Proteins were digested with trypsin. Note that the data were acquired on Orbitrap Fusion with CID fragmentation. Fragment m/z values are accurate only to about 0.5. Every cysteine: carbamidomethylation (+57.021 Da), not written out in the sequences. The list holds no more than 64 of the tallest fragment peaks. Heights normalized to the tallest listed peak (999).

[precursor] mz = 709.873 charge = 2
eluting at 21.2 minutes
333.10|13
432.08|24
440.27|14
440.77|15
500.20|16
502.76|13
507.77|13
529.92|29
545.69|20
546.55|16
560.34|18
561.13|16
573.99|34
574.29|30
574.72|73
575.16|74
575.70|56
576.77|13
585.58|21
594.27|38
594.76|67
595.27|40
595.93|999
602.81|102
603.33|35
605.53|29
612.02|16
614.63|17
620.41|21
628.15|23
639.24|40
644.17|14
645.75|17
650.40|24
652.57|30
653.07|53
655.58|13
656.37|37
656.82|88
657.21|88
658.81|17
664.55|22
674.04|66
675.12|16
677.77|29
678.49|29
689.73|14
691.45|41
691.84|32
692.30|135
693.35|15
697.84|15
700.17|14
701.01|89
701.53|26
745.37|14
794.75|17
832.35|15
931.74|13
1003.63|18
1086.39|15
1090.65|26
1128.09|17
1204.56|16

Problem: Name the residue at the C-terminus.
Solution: It is arginine (R).

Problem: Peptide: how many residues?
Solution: 14 residues.

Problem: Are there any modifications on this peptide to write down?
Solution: Nope.

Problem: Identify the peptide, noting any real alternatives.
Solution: TLNSGNSANKVSAR [confident]

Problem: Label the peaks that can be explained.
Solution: 432.08 y4, 602.81 y12²⁺, 657.21 b7-NH3, 701.01 precursor-H2O²⁺, 1090.65 y11

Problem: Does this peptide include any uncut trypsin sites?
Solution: 1 (after K10).

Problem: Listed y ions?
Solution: y4, y11 and y12.

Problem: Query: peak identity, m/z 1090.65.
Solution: Peak at m/z 1090.65, assigned y11: the last 11 residues (SGNSANKVSAR), charge 1+.